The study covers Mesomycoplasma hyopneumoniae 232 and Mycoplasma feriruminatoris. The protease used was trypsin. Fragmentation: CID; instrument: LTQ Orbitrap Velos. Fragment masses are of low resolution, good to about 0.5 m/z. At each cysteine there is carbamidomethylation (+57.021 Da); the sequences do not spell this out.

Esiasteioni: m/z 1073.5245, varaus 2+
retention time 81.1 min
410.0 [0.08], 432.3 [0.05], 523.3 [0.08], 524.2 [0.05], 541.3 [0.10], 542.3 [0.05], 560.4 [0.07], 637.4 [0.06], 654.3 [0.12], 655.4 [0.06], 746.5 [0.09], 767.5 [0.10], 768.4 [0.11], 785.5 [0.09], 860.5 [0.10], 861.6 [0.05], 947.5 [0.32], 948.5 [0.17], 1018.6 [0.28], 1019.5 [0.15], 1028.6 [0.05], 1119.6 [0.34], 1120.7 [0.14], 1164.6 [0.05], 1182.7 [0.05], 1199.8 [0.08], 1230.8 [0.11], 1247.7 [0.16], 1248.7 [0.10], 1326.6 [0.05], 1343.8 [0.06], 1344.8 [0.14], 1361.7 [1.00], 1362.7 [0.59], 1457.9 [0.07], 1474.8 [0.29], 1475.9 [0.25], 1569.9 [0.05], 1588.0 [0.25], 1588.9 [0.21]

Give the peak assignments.
* 1361.7 = y12+
* 1362.7 = y12+ 13C
* 1119.6 = y10+
* 947.5 = y8+
* 1474.8 = y13+
* 1018.6 = y9+
* 1475.9 = y13+ 13C
* 1588.0 = y14+
* 1588.9 = y14+ 13C
* 948.5 = y8+ 13C
* 1247.7 = y11+
* 1019.5 = y9+ 13C
* 1344.8 = y12-NH3+
* 1120.7 = y10+ 13C
* 654.3 = b6-H2O+
* 1230.8 = y11-NH3+
* 768.4 = b7-NH3+
* 860.5 = y7+
* 767.5 = b7-H2O+
* 541.3 = b5-H2O+
* 1248.7 = y11+ 13C
* 785.5 = b7+
* 746.5 = y6+
* 1199.8 = b11+
* 1457.9 = y13-NH3+
* 560.4 = y5+
* 1343.8 = y12-H2O+
* 861.6 = y7+ 13C
* 432.3 = y4+
* 1182.7 = b11-NH3+

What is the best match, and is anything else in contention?
ENDSILINQTASNWQDAVK - 99%

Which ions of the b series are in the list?
b7 and b11.